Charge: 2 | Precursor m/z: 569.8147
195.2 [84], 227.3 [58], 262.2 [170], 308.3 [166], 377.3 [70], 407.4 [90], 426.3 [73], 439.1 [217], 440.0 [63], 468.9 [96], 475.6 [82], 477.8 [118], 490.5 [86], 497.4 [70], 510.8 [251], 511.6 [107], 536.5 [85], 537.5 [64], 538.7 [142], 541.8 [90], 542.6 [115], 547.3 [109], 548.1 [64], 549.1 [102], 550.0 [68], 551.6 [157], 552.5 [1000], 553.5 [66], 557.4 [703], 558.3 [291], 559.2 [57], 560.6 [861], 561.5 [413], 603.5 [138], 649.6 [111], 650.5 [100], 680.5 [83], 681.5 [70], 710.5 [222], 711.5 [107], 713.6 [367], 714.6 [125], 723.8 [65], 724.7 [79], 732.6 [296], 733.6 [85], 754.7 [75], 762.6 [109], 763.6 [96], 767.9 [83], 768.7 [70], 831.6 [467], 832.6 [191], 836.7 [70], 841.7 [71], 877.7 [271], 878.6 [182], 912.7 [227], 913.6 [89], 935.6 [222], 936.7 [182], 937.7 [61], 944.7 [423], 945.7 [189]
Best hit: GHLVELIDSR, very high, 99%
Theoretical neutral mass: 1137.6142 Da; Precursor error: +0.5 ppm; Intensity explained: 37%; Measured neutral mass: 1137.615 Da; Residues the ladder does not order: G1-H2, S9-R10
Fragment assignments: 262.2 [y2]; 377.3 [y3]; 490.5 [y4]; 603.5 [y5]; 732.6 [y6]; 831.6 [y7]; 944.7 [y8]; 195.2 [b2]; 308.3 [b3]; 407.4 [b4]; 536.5 [b5]; 649.6 [b6]; 762.6 [b7]; 877.7 [b8]; 560.6 [precursor-H2O++]; 733.6 [y6 iso1]; 832.6 [y7 iso1]; 878.6 [b8 iso1]; 945.7 [y8 iso1]

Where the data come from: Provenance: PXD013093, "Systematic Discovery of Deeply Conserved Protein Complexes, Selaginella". The sample material stems from Selaginella moellendorffii. Sample conditions: run type: fraction series; material: green tissue; extract: native protein extract, size exclusion chromatography; fraction: SEC fraction 26. Enzyme: trypsin. The measurements were made on Orbitrap Fusion Lumos. Fragment tolerance: 0.5 m/z.